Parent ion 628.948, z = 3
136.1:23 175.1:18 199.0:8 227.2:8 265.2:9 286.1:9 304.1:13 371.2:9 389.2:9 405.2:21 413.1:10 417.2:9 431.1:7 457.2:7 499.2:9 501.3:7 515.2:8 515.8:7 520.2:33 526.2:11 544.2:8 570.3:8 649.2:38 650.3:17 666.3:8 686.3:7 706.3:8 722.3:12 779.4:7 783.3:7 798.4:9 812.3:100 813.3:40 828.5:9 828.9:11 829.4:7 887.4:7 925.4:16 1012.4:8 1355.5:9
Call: GDMIIDGGNSLYEDTER (high, 99%)
Modified residues: none
Chemical formula: C77H121N21O32S
Calculated mass: 1883.8207 Da
Matched intensity: 65%
Backbone bonds with an ion: 9 of 16
Protein match: 6-phosphogluconate dehydrogenase, decarboxylating (Tery_1834, Q114I4)
Protein positions: 95-111
Order taken from the database: G1-I4, D6-N9, T15-E16
Marked peaks:
* 136.1 = immonium Y
* 175.1 = y1
* 286.1 = b3-H2O or y2-H2O
* 304.1 = b3 or y2
* 371.2 = b8-H2O(2+)
* 389.2 = a4
* 405.2 = y3
* 417.2 = b4
* 520.2 = y4
* 649.2 = y5
* 650.3 = y5 13C
* 812.3 = y6
* 813.3 = y6 13C
* 925.4 = y7
* 1012.4 = y8
* 1355.5 = y12

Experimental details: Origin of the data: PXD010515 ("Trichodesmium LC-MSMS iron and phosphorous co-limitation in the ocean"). Source organism: Trichodesmium erythraeum IMS101. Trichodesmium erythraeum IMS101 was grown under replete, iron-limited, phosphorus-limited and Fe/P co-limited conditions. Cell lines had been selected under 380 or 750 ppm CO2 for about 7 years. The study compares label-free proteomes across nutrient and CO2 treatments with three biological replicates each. Recorded for this sample: strain: IMS101. The digest was prepared with trypsin. Instrument of acquisition: Orbitrap Fusion. MS2 resolution: low (0.5 m/z tolerance).